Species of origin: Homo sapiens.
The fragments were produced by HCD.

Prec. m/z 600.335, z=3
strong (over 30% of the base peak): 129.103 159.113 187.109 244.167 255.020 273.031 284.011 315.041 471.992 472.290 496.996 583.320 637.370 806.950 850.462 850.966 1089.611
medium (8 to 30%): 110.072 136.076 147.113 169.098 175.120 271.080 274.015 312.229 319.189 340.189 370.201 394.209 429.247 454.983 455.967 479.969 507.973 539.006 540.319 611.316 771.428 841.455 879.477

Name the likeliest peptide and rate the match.
VSATTLHPLGGQPPAGAPK, very strong

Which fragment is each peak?
y12 (1089.611), y7 (637.370), y18++ isotope (850.966), a2 (159.113), b2 (187.109), y18++ (850.462), y2 (244.167), y17++ (806.950), y1-H2O (129.103), y7++ (319.189), H immonium (110.072), b2-H2O (169.098), y16++ (771.428), y1 (147.113), y10 (879.477), internal-QPPA (394.209), y6 (540.319), y18-H2O++ (841.455)

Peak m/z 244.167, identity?
Assignment for m/z 244.167: y2, i.e. the last 2 residues (PK), charge 1+.

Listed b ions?
b2.